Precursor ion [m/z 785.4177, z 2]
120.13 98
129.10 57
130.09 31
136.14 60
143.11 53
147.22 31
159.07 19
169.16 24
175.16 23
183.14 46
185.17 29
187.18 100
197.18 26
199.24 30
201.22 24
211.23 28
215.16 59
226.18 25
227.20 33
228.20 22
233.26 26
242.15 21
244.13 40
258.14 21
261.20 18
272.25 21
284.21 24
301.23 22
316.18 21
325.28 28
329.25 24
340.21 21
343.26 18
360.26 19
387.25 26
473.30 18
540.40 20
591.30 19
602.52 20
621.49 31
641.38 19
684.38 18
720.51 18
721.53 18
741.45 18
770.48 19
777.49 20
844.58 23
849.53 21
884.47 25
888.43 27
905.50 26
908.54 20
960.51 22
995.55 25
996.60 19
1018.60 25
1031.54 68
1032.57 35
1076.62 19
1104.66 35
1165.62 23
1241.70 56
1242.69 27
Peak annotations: 120.13 (F immonium); 129.10 (y1-18); 147.22 (y1); 187.18 (a2); 197.18 (b2-18); 215.16 (b2); 301.23 (a3); 329.25 (b3); 540.40 (y4); 621.49 (y10^2+); 641.38 (y5); 770.48 (y6); 884.47 (y7); 1031.54 (y8); 1032.57 (y8 isotope); 1241.70 (y10); 1242.69 (y10 isotope)
Match: TLNPIFNETFVFK
ID confidence: confident
Alternative assignments: n/a
Modifications: none
Precursor mass error: -1.9 ppm
Share of listed intensity explained: 38%
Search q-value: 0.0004
Source protein: C2 domain-containing protein (A0A913YLU5)
Residues: 143-155

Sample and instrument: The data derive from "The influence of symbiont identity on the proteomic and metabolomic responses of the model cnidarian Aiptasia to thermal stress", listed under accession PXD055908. This one is from Exaiptasia diaphana. Sample conditions: material: host tissue fraction (symbionts removed). Peptides were generated by digestion with trypsin. MS instrument: Orbitrap Fusion Lumos | fragmentation: HCD. Fragment tolerance: 0.5 m/z.